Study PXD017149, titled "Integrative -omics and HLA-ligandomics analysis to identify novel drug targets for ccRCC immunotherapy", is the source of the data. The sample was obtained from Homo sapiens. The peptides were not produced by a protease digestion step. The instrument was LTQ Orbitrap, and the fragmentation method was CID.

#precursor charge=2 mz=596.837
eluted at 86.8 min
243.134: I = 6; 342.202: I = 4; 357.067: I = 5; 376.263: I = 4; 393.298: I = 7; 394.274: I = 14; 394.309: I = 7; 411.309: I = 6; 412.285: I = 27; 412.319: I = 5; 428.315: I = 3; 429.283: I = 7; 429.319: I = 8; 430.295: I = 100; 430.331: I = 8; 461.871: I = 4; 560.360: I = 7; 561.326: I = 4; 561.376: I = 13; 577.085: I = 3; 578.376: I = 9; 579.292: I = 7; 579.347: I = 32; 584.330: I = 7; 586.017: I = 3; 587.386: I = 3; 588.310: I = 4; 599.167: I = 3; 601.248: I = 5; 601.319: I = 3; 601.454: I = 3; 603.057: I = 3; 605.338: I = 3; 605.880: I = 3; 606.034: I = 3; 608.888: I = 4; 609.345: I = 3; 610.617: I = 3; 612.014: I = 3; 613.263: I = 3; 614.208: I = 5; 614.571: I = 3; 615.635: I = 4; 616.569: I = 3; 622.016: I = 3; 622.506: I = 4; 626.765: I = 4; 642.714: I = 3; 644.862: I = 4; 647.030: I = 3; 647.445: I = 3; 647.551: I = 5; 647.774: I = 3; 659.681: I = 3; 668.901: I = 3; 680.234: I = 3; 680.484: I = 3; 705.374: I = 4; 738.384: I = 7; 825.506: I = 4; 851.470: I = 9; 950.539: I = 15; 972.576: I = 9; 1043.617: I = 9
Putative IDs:
* IEVIEKLFAM, very strong, 99%
Elemental formula: C56H93N11O15S; Calculated mass: 1191.6573 Da; Share of listed intensity explained: 16%; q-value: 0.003; Protein match: Endothelial PAS domain-containing protein 1 (EPAS1, Q99814); Location: 498-507; Protein's organism: Homo sapiens; Neutral mass: 1191.659 Da
Peaks accounted for:
243.13	b2
342.20	b3
584.33	b5
609.35	y5
738.38	y6
825.51	b7
851.47	y7
950.54	y8
972.58	b8
1043.62	b9